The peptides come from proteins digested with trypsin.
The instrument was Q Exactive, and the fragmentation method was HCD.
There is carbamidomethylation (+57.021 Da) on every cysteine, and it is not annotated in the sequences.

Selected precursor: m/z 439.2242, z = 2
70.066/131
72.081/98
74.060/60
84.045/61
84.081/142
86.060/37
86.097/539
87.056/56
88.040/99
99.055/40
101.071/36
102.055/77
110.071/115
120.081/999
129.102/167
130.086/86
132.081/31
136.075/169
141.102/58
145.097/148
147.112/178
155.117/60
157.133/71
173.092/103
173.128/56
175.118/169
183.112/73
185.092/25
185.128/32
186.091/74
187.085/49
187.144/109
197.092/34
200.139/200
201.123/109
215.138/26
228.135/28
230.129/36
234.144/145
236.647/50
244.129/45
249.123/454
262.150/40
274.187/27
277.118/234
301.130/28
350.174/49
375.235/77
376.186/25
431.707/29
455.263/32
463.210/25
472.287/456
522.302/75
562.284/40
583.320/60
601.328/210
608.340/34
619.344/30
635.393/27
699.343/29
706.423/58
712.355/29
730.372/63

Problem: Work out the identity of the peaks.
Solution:
175.118 → y1
375.235 → y3
472.287 → y4
236.647 → y4^2
601.328 → y5
730.372 → y6
277.118 → b2
455.263 → y4-NH3
228.135 → y4-NH3^2
583.320 → y5-H2O
712.355 → y6-H2O
249.123 → a2
173.128 → int. SL-CO
183.112 → int. SL-H2O
185.092 → int. PS
201.123 → int. SL
70.066 → P immonium
84.045 → E-H2O immonium
86.097 → L/I immonium
102.055 → E immonium
120.081 → F immonium

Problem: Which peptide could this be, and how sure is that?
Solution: FEEPSLR (99%)

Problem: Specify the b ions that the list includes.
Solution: b2.

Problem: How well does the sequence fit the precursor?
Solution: That is an error of -0.3 ppm, since the calculated m/z is 439.2243.